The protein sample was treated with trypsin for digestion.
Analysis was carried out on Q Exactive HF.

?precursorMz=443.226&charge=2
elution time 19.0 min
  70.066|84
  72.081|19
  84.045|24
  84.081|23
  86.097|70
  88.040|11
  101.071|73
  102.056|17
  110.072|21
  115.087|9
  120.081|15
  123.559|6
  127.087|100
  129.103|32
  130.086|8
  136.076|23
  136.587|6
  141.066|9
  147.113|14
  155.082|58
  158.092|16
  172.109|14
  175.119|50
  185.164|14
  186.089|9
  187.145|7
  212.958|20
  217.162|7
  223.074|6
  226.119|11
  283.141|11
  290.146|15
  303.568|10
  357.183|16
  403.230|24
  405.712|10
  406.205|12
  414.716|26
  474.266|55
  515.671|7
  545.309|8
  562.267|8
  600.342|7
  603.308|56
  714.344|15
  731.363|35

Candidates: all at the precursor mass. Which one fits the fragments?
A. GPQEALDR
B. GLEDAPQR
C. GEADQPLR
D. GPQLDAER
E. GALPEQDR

Pick A, GPQEALDR. b and y ions with a match: 9 for A, 2 for B, 2 for C, 6 for D and 3 for E.

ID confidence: very high
Explained peaks: {"70.066": "P immonium", "84.045": "E-H2O immonium", "86.097": "L/I immonium", "88.040": "D immonium", "101.071": "Q immonium", "102.056": "E immonium", "127.087": "a2", "155.082": "b2", "158.092": "y1-NH3", "175.119": "y1", "226.119": "int(PQ)", "283.141": "b3", "290.146": "y2", "357.183": "y6-H2O 2+", "403.230": "y3", "405.712": "y7-H2O 2+", "406.205": "y7-NH3 2+", "414.716": "y7 2+", "474.266": "y4", "603.308": "y5", "714.344": "y6-NH3", "731.363": "y6"}